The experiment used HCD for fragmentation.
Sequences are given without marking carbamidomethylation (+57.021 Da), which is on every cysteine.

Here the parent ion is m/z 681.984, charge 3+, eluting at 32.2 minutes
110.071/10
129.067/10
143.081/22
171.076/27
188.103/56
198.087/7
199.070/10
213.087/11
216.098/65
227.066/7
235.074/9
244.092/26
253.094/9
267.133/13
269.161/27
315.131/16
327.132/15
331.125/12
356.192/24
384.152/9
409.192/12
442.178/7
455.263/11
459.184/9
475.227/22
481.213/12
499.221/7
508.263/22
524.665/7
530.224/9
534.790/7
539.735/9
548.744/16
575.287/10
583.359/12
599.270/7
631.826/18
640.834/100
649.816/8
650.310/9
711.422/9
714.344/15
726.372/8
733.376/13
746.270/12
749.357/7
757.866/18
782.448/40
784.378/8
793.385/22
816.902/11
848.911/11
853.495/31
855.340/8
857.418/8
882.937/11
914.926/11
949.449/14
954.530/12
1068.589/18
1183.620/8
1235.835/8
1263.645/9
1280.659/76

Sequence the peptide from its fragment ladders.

The precursor at m/z 681.984, charge 3+, has a neutral mass of 2042.930 Da.

y ladder as read from the C-terminus, with water plus a proton (19.018) as the base:
y2 269.161: +250.143 = a gap that fits H + L/I (order open)
y3 356.192: +87.031 = S
y4 455.263: +99.071 = V
y5 583.359: +128.096 = K
y6 711.422: +128.063 = Q
y7 782.448: +71.026 = A
y8 853.495: +71.047 = A
y9 954.530: +101.035 = T
y10 1068.589: +114.059 = N
y11 1183.620: +115.031 = D
y12 1280.659: +97.039 = P
Beyond the last y ion, up to the whole peptide (MH+): 763.28 = a gap of unknown composition

The b-ion series, read from the N-terminus, with a start of 1.007 (one proton):
b2 216.098: +215.091 = a gap that fits N + T, or Q + S (order open)
b3 331.125: +115.027 = D
b4 459.184: +128.059 = Q
b5 530.224: +71.040 = A

b 530.224 plus y 1280.659 differs from the neutral mass plus two protons by 234.06 = a gap that fits M(+15.99) + S (order open)

Result: (215.091 Da)DQA(234.06 Da)PDNTAAQKVS(250.143 Da), incomplete where a mass is shown.

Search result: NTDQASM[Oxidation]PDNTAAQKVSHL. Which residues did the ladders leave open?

NT weighs 215.091, for the gap of 215.091.
SM[Oxidation] weighs 234.067, for the gap of 234.06.
HL weighs 250.143, for the gap of 250.143.
Peptide mass: 2042.933 Da (calculated).

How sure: secure, 99%
Peak annotations: {"110.071": "immonium H", "143.081": "int AA", "188.103": "a2", "198.087": "b2-H2O", "199.070": "b2-NH3", "213.087": "int PD", "216.098": "b2", "235.074": "int SM[Oxidation]", "244.092": "int DQ", "269.161": "y2", "315.131": "int DQA", "327.132": "int PDN", "331.125": "b3", "356.192": "y3", "455.263": "y4", "459.184": "b4", "530.224": "b5", "534.790": "y10++", "583.359": "y5", "631.826": "y12-H2O++", "640.834": "y12++", "711.422": "y6", "714.344": "y13++", "746.270": "b7-H2O", "749.357": "y14-NH3++", "757.866": "y14++", "782.448": "y7", "784.378": "y15-H2O++", "793.385": "y15++", "848.911": "y16-NH3++", "853.495": "y8", "857.418": "y16++", "914.926": "y17++", "954.530": "y9", "1068.589": "y10", "1183.620": "y11", "1263.645": "y12-NH3", "1280.659": "y12"}